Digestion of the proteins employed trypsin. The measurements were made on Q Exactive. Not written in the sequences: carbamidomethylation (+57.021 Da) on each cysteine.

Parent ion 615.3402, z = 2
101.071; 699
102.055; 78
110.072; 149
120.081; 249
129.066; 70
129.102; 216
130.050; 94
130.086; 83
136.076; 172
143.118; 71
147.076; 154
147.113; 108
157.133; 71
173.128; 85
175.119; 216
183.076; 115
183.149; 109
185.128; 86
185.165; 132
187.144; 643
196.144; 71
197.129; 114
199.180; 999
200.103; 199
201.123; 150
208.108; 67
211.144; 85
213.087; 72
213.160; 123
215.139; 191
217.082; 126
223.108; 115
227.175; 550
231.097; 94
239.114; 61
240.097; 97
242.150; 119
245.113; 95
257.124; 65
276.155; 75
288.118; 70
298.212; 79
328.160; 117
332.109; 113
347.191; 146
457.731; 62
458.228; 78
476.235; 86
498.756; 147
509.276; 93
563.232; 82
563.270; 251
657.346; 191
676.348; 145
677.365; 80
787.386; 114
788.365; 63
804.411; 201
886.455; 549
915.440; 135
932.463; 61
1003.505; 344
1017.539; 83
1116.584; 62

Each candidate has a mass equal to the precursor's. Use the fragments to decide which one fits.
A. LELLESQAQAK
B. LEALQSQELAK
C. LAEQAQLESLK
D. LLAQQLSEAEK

D, peptide LLAQQLSEAEK.

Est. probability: 99%
Peaks accounted for: a2 (199.180), imm. Q (101.071), b2 (227.175), y9 (1003.505), y5 (563.270), y1-H2O (129.102), y7 (804.411), y3 (347.191), y6 (676.348), y8-NH3 (915.440), internal-AQQ (328.160), y7-NH3 (787.386), y1 (147.113), y4 (476.235), y1-NH3 (130.086), b3 (298.212), y4-H2O (458.228), imm. E (102.055), y2 (276.155), internal-SEA (288.118), y10 (1116.584), y8-H2O++ (457.731), y8 (932.463)